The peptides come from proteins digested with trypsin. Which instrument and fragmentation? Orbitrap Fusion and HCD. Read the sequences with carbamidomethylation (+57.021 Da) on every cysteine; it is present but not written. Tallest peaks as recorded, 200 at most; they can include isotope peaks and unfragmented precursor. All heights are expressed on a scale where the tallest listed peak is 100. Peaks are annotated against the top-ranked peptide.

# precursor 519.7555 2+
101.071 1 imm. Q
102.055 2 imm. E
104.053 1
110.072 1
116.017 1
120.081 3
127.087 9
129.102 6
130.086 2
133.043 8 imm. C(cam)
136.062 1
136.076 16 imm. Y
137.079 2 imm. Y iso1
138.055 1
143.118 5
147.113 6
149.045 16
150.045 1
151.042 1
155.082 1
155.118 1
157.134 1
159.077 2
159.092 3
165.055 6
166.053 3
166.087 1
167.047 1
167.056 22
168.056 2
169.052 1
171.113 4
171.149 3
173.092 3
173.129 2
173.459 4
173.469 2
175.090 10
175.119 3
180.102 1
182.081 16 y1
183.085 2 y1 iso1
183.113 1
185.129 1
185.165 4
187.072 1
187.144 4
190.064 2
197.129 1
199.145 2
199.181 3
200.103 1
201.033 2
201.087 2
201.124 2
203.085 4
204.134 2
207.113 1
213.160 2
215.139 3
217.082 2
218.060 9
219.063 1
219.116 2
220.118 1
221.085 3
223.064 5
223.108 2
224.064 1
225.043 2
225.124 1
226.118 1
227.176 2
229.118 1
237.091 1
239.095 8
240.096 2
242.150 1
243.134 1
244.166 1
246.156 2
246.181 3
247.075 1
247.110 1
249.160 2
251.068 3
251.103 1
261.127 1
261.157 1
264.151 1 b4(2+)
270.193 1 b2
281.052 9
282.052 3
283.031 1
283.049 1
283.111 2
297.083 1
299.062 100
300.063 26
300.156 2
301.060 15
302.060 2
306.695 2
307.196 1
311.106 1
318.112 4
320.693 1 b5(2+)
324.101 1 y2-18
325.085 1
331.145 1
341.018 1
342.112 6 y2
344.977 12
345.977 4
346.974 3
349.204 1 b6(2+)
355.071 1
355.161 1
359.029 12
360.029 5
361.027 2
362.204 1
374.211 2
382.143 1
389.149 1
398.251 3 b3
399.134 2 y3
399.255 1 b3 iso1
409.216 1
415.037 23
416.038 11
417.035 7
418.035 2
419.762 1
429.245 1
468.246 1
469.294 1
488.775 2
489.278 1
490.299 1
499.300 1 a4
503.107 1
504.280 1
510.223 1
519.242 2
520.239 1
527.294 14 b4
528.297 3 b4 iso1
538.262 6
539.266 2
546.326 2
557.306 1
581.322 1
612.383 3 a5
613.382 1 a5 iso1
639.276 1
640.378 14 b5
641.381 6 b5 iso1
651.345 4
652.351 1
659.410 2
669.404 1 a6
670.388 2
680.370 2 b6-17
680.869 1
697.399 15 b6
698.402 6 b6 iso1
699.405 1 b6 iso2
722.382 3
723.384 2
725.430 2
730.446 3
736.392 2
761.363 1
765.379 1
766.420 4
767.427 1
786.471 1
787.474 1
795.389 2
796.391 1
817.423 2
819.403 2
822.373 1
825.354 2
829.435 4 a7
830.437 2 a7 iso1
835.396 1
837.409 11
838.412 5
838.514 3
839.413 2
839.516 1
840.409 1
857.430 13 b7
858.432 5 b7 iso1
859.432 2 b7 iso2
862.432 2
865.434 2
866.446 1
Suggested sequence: RLQEIGCY
Assignment confidence: good
Other candidates: -
Modified residues: only the fixed ones; Calculated mass: 1037.4964 Da; Error: +0.0 ppm; Explained intensity: 21%; Cleavages seen: 6 of 7; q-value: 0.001; Order not fixed by the main ion series: R1-L2